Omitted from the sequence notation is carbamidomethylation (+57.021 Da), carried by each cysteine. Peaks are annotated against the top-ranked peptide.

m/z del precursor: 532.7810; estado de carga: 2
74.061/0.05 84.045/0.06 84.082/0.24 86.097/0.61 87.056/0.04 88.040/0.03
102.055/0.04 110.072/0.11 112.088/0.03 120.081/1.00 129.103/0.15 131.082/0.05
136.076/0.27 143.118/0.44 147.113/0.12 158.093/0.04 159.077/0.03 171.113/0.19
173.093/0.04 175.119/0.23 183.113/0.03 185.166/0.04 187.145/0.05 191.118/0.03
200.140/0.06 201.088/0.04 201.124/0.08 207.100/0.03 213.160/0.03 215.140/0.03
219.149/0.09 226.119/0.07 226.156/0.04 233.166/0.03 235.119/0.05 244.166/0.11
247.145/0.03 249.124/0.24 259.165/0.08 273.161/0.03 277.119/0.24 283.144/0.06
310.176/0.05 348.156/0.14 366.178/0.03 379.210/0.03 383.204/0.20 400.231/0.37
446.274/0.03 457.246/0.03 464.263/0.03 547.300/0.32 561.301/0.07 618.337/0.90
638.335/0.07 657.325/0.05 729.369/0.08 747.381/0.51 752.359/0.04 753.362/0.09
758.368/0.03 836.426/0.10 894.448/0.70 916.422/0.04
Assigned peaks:
175.12 → y1 +R
400.23 → y3 +PQ
547.30 → y4 +F
618.34 → y5 +A
747.38 → y6 +E
894.45 → y7 +F
171.11 → b2 +AV
158.09 → y1-NH3
383.20 → y3-NH3
729.37 → y6-H2O
143.12 → a2
173.09 → EA-CO internal
201.09 → EA internal
219.15 → VF-CO internal
226.12 → PQ internal
247.15 → VF internal
249.12 → FE-CO internal
277.12 → FE internal
348.16 → FEA internal
84.05 → imm E-H2O
102.06 → imm E
112.09 → imm R-NH3
120.08 → imm F
Shortlist:
- AVFEAFPQR, 0.99
Modified residues: none; Chemical formula: C50H73N13O13; Calculated mass: 1063.5451 Da; Matched intensity: 66%; Backbone bonds with an ion: 6 of 8; Residues the ladder does not order: A1-V2, P7-Q8

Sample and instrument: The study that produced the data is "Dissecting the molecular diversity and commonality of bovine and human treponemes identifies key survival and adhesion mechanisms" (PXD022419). Sample details: organism: Treponema phagedenis; material: cell pellet. The digest was prepared with trypsin. The instrument used was Q Exactive.